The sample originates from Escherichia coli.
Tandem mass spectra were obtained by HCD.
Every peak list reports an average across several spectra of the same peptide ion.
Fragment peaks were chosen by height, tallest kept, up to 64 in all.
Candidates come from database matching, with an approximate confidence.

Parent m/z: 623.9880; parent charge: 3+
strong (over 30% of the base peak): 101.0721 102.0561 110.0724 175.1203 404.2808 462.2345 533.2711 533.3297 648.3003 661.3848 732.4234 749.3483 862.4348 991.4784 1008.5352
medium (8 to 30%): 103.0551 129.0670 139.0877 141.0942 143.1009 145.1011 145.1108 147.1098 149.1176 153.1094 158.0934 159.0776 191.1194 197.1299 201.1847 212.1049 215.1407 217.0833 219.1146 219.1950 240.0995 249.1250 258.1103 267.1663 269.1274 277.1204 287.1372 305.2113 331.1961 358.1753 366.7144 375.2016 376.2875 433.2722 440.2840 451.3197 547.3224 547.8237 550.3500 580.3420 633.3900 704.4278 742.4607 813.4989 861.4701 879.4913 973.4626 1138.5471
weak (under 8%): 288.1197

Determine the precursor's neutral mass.
The value is 1868.942 Da, the product of (m/z − 1.00728) and 3.

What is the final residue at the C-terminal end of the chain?
Arginine (R).

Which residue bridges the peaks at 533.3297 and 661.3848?
With a residue mass of 128.0586, glutamine (Q) matches the gap of 128.0551.

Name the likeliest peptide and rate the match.
[iTRAQ8plex]-VEQAFELTDASAER (prob. 0.99)

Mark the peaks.
732.4234 b4, 404.2808 b1, 661.3848 b3, 749.3483 y7, 533.2711 y5, 175.1203 y1, 648.3003 y6, 862.4348 y8, 102.0561 immonium E, 533.3297 b2, 1008.5352 b6, 101.0721 immonium Q, 991.4784 y9, 462.2345 y4, 277.1204 FE internal, 879.4913 b5, 305.2113 cleaved tag, 215.1407 LT internal, 240.0995 EQ-H2O internal, 704.4278 a4, 191.1194 AF-CO internal, 249.1250 FE-CO internal, 217.0833 TD internal, 158.0934 y1-NH3, 375.2016 y3, 973.4626 y9-H2O, 1138.5471 y10, 258.1103 EQ internal, 287.1372 y2-NH3, 376.2875 a1, 159.0776 AS internal, 197.1299 LT-H2O internal, 633.3900 a3, 219.1146 AF internal, 358.1753 y3-NH3, 288.1197 TDA internal

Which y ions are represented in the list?
y1, y3, y4, y5, y6, y7, y8, y9 and y10.

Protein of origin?
Aconitate hydratase B (acnB, P36683), residues 589 to 602.

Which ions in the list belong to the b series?
b1, b2, b3, b4, b5 and b6.

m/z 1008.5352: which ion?
That peak, m/z 1008.5352, is b6: the first 6 residues (VEQAFE), charge 1+.